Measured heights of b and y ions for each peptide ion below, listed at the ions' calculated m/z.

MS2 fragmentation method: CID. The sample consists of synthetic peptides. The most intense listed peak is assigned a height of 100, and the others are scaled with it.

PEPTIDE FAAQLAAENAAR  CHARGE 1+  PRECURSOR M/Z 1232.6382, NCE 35
418.2085 12 b4
431.2361 100 y4
531.2925 13 b5
560.2787 18 y5
602.3297 31 b6
631.3158 28 y6
673.3668 15 b7
702.3529 25 y7
802.4094 27 b8
815.4370 47 y8
916.4523 23 b9
943.4955 33 y9
987.4894 90 b10
1014.5327 48 y10
1058.5265 29 b11
1085.5698 25 y11

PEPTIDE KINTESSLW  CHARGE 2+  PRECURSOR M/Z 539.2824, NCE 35
205.0972 38 y1
318.1812 5 y2
356.2292 2 b3
405.2133 3 y3
437.2375 3 b8^2+
457.2769 2 b4
492.2453 10 y4
586.3195 12 b5
621.2878 2 y5
673.3515 5 b6
722.3356 3 y6
760.3835 7 b7
836.3785 2 y7
873.4677 100 b8

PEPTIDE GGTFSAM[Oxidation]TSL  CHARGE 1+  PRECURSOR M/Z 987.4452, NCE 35
450.1983 3 b5
467.2170 31 y4
521.2354 14 b6
538.2542 21 y5
625.2861 45 y6
668.2708 52 b7
769.3185 59 b8
772.3546 38 y7
856.3505 100 b9
873.4022 21 y8

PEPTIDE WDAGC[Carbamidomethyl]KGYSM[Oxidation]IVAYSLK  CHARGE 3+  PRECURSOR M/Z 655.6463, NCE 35
260.1969 1 y2
302.1135 8 b2
347.2289 3 y3
373.1506 3 b3
470.7622 4 y8^2+
510.2922 7 y4
514.2783 5 y9^2+
581.3293 20 y5
586.7286 5 b10^2+
590.2028 2 b5
624.3207 2 y11^2+
643.2706 7 b11^2+
680.3978 27 y6
688.3682 3 y12^2+
692.8049 4 b12^2+
718.2977 1 b6
728.3234 2 b13^2+
768.3835 7 y13^2+
775.3192 2 b7
793.4818 12 y7
796.8942 20 y14^2+
809.8550 1 b14^2+
832.4128 100 y15^2+
853.3711 2 b15^2+
889.9262 30 y16^2+
909.9131 2 b16^2+
938.3825 3 b8
940.5172 4 y8
1025.4146 1 b9
1027.5492 2 y9

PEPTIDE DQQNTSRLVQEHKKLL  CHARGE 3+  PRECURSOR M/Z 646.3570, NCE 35
244.0928 14 b2
245.1860 8 y2
319.7210 8 y5^2+
372.1514 6 b3
373.2809 11 y3
384.2423 3 y6^2+
415.6912 10 b7^2+
448.2716 4 y7^2+
472.2332 11 b8^2+
486.1943 4 b4
497.8058 8 y8^2+
501.3759 10 y4
521.7675 6 b9^2+
554.3478 7 y9^2+
585.7968 6 b10^2+
587.2420 10 b5
632.3984 8 y10^2+
638.4348 15 y5
674.2740 3 b6
675.9144 15 y11^2+
718.8475 11 b12^2+
726.4383 21 y12^2+
767.4774 8 y6
782.8950 31 b13^2+
783.4597 72 y13^2+
830.3751 12 b7
846.9424 36 b14^2+
847.4890 100 y14^2+
895.5359 19 y7
903.4845 14 b15^2+
911.5183 3 y15^2+
943.4592 12 b8
994.6044 4 y8
1042.5276 7 b9
1107.6885 1 y9
1299.6288 4 b11

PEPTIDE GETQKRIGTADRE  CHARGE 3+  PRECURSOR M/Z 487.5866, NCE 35
187.0713 9 b2
288.1190 3 b3
304.1616 15 y2
350.6905 7 b6^2+
407.2325 5 b7^2+
416.1776 1 b4
435.7432 2 b8^2+
459.2436 17 y8^2+
523.2911 33 y9^2+
579.2991 28 b11^2+
587.3204 26 y10^2+
591.2733 7 y5
637.8442 100 y11^2+
648.2947 13 y6
657.3497 1 b12^2+
761.3788 7 y7
971.5269 1 b9

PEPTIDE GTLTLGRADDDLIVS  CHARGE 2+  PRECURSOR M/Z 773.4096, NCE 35
318.2024 1 y3
486.2922 2 b5
558.2700 2 b11^2+
614.8120 29 b12^2+
661.3403 2 y6
671.3541 86 b13^2+
699.4148 6 b7
720.8883 100 b14^2+
744.8989 5 y14^2+
885.4789 3 b9
1000.5058 4 b10
1060.5270 3 y10
1115.5327 4 b11
1228.6168 21 b12
1341.7009 28 b13

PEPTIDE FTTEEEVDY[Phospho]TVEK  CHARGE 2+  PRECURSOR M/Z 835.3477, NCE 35
249.1234 8 b2
276.1554 8 y2
375.2238 13 y3
417.6677 4 y6^2+
476.2715 15 y4
479.2137 13 b4
531.7232 13 y8^2+
596.2445 6 y9^2+
608.2562 16 b5
660.7658 18 y10^2+
711.2896 81 y11^2+
719.3011 64 y5
737.2988 24 b6
761.8135 31 y12^2+
933.3965 100 y7
951.3942 16 b8
1062.4391 50 y8
1191.4817 47 y9
1194.4238 9 b9
1295.4716 6 b10
1320.5243 17 y10
1394.5399 7 b11
1421.5720 28 y11
1522.6196 5 y12
1523.5825 13 b12

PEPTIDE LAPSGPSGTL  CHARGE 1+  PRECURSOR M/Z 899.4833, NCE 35
474.2558 4 y5
531.2773 5 y6
667.3409 2 b8
715.3621 100 y8
768.3887 6 b9
786.3992 2 y9

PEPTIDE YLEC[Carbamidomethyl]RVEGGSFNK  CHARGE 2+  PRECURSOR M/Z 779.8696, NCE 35
261.1557 9 y2
277.1547 6 b2
406.1973 4 b3
408.2242 9 y3
411.2024 2 b6^2+
495.2562 10 y4
497.2592 9 y9^2+
504.2344 2 b8^2+
552.2776 9 y5
566.2279 3 b4
576.2611 2 b10^2+
577.2746 65 y10^2+
609.2991 65 y6
641.7959 30 y11^2+
649.7953 3 b11^2+
698.3379 18 y12^2+
706.8168 10 b12^2+
722.3290 22 b5
738.3417 22 y7
821.3975 21 b6
837.4101 10 y8
950.4400 100 b7
993.5112 4 y9
1007.4615 22 b8
1064.4829 21 b9
1151.5150 27 b10
1153.5419 12 y10
1282.5845 16 y11
1298.5834 42 b11
1395.6686 5 y12
1412.6263 31 b12

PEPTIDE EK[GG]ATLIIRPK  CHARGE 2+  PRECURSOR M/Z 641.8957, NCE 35
244.1656 32 y2
313.7210 9 y5^2+
329.1819 1 b5^2+
370.2631 6 y6^2+
372.1878 100 b2
385.7240 3 b6^2+
400.2667 54 y3
420.7869 2 y7^2+
442.2660 6 b7^2+
443.2249 18 b3
456.3055 3 y8^2+
513.3508 77 y4
520.3166 23 b8^2+
544.2725 19 b4
568.8430 18 b9^2+
577.3744 45 y9^2+
626.4348 99 y5
657.3566 10 b5
739.5189 44 y6
770.4407 18 b6
840.5665 46 y7
883.5247 20 b7
911.6036 67 y8
1039.6259 30 b8
1136.6786 22 b9
1153.7416 3 y9

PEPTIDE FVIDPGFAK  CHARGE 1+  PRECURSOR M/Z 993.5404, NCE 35
365.2183 1 y3
422.2398 2 y4
519.2925 100 y5
629.3293 1 b6
634.3195 5 y6
747.4036 3 y7
776.3978 9 b7
847.4349 12 b8

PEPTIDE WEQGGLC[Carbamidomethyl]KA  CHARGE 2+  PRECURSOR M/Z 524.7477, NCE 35
218.1499 12 y2
274.6467 1 y5^2+
316.1292 48 b2
367.1867 6 y7^2+
378.1806 16 y3
431.7080 3 y8^2+
444.1878 26 b3
480.2238 66 b8^2+
491.2646 8 y4
501.2092 16 b4
548.2861 10 y5
558.2307 4 b5
605.3076 53 y6
671.3148 14 b6
733.3661 100 y7
831.3454 31 b7
862.4088 22 y8
959.4404 2 b8

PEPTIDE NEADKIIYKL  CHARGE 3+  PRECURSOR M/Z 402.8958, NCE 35
132.1019 3 y1
244.0928 18 b2
260.1969 1 y2
268.6758 11 y4^2+
315.1299 3 b3
325.2178 10 y5^2+
336.1716 2 b6^2+
389.2653 3 y6^2+
423.2602 26 y3
430.1569 1 b4
446.7787 11 y7^2+
474.2453 2 b8^2+
482.2973 100 y8^2+
536.3442 18 y4
538.2928 5 b9^2+
546.8186 8 y9^2+
558.2518 4 b5
649.4283 1 y5
671.3359 5 b6